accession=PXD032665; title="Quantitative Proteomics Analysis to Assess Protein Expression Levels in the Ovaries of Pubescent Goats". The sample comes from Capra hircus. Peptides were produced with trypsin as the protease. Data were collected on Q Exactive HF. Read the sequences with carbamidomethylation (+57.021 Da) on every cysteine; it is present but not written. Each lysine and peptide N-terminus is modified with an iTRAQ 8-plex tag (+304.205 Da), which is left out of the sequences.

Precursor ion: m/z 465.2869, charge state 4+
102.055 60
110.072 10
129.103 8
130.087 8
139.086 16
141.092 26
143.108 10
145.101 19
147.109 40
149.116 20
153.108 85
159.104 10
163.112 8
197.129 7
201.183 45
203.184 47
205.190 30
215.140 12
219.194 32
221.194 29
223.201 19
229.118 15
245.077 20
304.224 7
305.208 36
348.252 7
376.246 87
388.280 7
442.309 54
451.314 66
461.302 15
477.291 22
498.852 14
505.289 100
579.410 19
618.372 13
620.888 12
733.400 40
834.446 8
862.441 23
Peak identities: imm E 102.055, cleaved tag 305.208, a1 348.252, b1 376.246, y2(2+) 442.309, y1 451.314, a2 477.291, y3(2+) 498.852, b2 505.289, b3 618.372, y5(2+) 620.888, b4 733.400, a5 834.446, b5 862.441
Call: AELDELKK [99%]
Molecular formula: C62[13C]21H144N19[15N]3O24 | Theoretical neutral mass: 1857.1339 Da | Mass error: -8.3 ppm | Matched intensity: 49% | Cleavages seen: 7 of 7 | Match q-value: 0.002 | Protein's organism: Capra hircus | Residues whose order the peaks leave open: none